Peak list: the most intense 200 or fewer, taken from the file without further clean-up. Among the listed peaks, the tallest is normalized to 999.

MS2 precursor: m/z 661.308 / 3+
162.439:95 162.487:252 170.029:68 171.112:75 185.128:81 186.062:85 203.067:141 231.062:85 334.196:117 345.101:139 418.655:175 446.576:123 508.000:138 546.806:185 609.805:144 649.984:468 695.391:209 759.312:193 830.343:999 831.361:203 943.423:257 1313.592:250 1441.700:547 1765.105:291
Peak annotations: 185.128 -> internal IA, 203.067 -> a2, 231.062 -> b2, 345.101 -> b3, 695.391 -> internal PVKPC[Carbamidomethyl]I, 759.312 -> y6, 830.343 -> y7, 943.423 -> y8, 1313.592 -> y11, 1441.700 -> y12
Hits:
  DDNPVKPC[Carbamidomethyl]IIAEC[Carbamidomethyl]GEHK: 0.90
Formula: C82H132N24O29S2; Bonds covered: 7 of 16; Protein match: Peptidyl-prolyl cis-trans isomerase D (ppid, A0A6P6QVS3); Protein positions: 169-185; Order not fixed by the main ion series: P4-V5, P7-I9, E12-K17

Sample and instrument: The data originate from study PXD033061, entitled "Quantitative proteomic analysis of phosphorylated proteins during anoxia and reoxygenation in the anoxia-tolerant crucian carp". The biological source of the sample is Carassius carassius. Sample details: material: brain; extract: phosphopeptides (TiO2 enrichment). Proteins were proteolysed with trypsin. The spectra were recorded on Q Exactive.